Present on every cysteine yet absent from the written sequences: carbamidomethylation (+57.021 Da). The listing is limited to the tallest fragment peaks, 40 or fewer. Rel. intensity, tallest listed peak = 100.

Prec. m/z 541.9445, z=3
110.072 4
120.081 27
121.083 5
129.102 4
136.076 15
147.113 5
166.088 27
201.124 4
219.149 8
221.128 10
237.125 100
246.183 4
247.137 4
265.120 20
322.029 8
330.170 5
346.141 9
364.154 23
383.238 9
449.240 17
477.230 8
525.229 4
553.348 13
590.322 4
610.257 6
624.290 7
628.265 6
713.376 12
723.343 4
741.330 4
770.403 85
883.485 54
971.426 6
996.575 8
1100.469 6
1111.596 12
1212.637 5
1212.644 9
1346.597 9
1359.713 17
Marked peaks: y1 +K = 147.11, y2 +V = 246.18, y3 +H = 383.24, y5 +GL = 553.35, y6 +C = 713.38, y7 +G = 770.40, y8 +L = 883.49, y9 +I = 996.58, y10 +D = 1111.60, y11 +T = 1212.64, y12 +F = 1359.71, b2 +TY = 265.12, b5 +FTD = 628.27, y1-H2O = 129.10, b5-H2O = 610.26, b6-H2O = 723.34, a2 = 237.13, int FTD-H2O = 346.14, int FTD = 364.15, imm H = 110.07, imm F = 120.08, imm Y = 136.08
Assignment: TYFTDILGCGLHVK (secure)
Chemical formula: C74H114N18O21S
Calculated monoisotopic mass: 1622.8127 Da
Matched intensity: 76%
Protein: Heme lipoprotein (A0A1Z5LBS2)
Location: 254-267
Taxon: Ornithodoros moubata

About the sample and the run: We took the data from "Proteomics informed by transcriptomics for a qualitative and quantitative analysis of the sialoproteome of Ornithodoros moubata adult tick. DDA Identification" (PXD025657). Taxonomy: Ornithodoros moubata. Recorded for this sample: material: saliva; time: adult. Proteins were subjected to digestion with trypsin. The mass spectrometer was TripleTOF 6600.